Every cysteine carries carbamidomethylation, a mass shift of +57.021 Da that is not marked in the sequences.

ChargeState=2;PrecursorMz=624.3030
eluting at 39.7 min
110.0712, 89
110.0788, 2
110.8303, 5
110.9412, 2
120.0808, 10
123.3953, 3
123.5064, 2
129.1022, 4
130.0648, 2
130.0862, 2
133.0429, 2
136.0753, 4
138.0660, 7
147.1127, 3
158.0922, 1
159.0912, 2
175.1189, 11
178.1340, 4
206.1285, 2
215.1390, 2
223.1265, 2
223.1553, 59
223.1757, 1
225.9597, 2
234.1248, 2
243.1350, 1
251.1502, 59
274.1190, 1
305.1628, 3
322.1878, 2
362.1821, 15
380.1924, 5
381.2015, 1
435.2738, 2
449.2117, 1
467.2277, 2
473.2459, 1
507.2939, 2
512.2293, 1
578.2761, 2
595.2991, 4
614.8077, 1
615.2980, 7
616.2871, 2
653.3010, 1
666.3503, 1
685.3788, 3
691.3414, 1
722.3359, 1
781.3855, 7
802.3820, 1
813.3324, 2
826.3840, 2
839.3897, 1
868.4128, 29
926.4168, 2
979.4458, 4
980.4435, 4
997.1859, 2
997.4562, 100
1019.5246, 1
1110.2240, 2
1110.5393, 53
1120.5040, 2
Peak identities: {"175.1189": "y1", "322.1878": "y2", "435.2738": "y3", "595.2991": "y4", "781.3855": "y5", "868.4128": "y6", "997.4562": "y7", "1110.5393": "y8", "251.1502": "b2", "380.1924": "b3", "467.2277": "b4", "653.3010": "b5", "813.3324": "b6", "926.4168": "b7", "158.0922": "y1-17", "305.1628": "y2-17", "578.2761": "y4-17", "979.4458": "y7-18", "362.1821": "b3-18", "449.2117": "b4-18", "223.1553": "a2", "615.2980": "precursor-18^2", "215.1390": "internal-LE-28", "243.1350": "internal-LE", "274.1190": "internal-SW", "110.0712": "H immonium", "120.0808": "F immonium", "133.0429": "C(cam) immonium", "159.0912": "W immonium", "980.4435": "y7-18 iso1"}
Possible identities:
1. HLESWCIFR, probability 0.99
Theoretical neutral mass: 1246.5917 Da
Mass error: -0.2 ppm
Explained intensity: 87%
Protein match: NADH dehydrogenase [ubiquinone] 1 beta subcomplex subunit 9 (ndufb9, A0A2U9CWT7)
Measured neutral mass: 1246.591 Da

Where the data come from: organism=Scophthalmus maximus. Sample details: material: liver lipid droplets; time: 48 hours post-injection; treatment: PBS injection (control). Proteolytic enzyme: trypsin. Spectra from Q Exactive HF, fragmentation method HCD.